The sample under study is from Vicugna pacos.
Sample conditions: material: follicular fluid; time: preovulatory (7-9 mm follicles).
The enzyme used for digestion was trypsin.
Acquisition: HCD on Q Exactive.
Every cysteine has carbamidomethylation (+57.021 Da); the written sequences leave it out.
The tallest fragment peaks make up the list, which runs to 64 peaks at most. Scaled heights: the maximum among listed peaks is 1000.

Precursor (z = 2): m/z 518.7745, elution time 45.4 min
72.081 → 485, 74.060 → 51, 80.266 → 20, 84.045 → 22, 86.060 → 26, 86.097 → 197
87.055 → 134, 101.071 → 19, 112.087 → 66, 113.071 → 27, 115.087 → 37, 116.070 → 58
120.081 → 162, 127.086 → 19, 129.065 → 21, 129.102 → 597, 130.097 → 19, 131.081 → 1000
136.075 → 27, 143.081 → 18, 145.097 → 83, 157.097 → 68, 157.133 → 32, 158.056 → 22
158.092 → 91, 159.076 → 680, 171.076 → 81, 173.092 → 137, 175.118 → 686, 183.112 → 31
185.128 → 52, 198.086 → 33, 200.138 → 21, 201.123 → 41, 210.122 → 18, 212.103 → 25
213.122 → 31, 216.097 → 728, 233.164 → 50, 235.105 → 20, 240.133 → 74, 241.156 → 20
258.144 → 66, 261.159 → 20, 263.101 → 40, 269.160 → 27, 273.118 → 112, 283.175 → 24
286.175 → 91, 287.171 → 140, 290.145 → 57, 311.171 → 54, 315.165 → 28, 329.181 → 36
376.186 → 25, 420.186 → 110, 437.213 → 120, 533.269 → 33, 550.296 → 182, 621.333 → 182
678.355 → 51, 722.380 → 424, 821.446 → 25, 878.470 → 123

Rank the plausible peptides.
SAGVTALFDR
Match probability: 99%

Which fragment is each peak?
131.08  a_2+
216.10  b_3+
175.12  y_1+
159.08  b_2+
129.10  internal-GV-CO
72.08  immonium V
722.38  y_6+
86.10  immonium L/I
550.30  y_4+
621.33  y_5+
120.08  immonium F
287.17  a_4+
173.09  internal-TA
878.47  y_8+
437.21  y_3+
273.12  y_2-NH3+
420.19  y_3-NH3+
286.18  internal-TAL
158.09  y_1-NH3+
145.10  internal-TA-CO
240.13  internal-GVT-H2O
157.10  internal-GV
258.14  internal-GVT
112.09  immonium R-NH3
290.15  y_2+
311.17  y_5++
185.13  internal-AL
74.06  immonium T
233.16  internal-LF-CO
201.12  internal-VT
263.10  internal-FD
329.18  internal-AGVT
198.09  b_3-H2O+
533.27  y_4-NH3+
157.13  internal-AL-CO
183.11  internal-VT-H2O
315.17  b_4+
376.19  internal-LFD
821.45  y_7+
129.07  internal-AG
235.11  internal-FD-CO
261.16  internal-LF
101.07  internal-AG-CO

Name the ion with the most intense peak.
Assignment for m/z 131.081: a_2+, i.e. the first 2 residues (SA), charge 1+, minus CO.